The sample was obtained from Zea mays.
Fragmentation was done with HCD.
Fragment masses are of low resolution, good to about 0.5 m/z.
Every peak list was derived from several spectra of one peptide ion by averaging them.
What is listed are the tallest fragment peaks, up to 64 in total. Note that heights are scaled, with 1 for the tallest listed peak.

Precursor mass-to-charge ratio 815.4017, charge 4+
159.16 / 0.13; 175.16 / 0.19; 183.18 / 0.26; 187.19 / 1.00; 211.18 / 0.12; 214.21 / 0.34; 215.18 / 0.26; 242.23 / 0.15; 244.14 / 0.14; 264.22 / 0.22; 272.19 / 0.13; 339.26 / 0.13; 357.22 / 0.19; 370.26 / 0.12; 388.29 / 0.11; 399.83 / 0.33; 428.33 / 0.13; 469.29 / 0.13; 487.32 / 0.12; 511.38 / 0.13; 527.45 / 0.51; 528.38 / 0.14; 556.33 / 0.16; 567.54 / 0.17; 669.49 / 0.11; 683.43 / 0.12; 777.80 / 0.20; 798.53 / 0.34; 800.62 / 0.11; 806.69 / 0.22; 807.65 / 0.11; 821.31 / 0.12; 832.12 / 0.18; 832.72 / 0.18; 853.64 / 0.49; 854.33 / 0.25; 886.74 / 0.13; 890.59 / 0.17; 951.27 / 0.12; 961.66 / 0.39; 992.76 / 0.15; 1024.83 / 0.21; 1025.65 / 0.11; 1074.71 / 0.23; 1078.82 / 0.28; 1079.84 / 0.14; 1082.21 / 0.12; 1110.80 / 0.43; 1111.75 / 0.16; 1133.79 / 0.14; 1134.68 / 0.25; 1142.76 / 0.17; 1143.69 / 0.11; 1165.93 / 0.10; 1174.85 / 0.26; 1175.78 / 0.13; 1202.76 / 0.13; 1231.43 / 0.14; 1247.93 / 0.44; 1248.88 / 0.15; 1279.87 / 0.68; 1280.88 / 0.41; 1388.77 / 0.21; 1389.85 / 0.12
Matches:
* TIGSAGDVPLQGDFSAEHM[Oxidation]IFGVDGVDPVRR (0.99)
PTMs: oxidation on M19
Chemical formula: C141H220N40O47S
Theoretical neutral mass: 3257.5775 Da
Explained intensity: 43%
Assignments:
| m/z | ion |
|---|---|
| 175.16 | y1+ |
| 527.45 | y4+ |
| 264.22 | y4++ |
| 798.53 | y7+ |
| 951.27 | y17++ |
| 1024.83 | y18++ |
| 1082.21 | y19++ |
| 1110.80 | y20++ |
| 1174.85 | y21++ |
| 1279.87 | y23++ |
| 853.64 | y23+++ |
| 886.74 | y24+++ |
| 272.19 | b3+ |
| 487.32 | b6+ |
| 469.29 | b6-H2O+ |
| 187.19 | a2+ |
| 244.14 | a3+ or b6++ |
| 399.83 | y7++ or b9++ |
| 683.43 | b8-H2O+ or y18+++ |
| 1231.43 | y22++ or b24++ |
| 528.38 | y4+ 13C |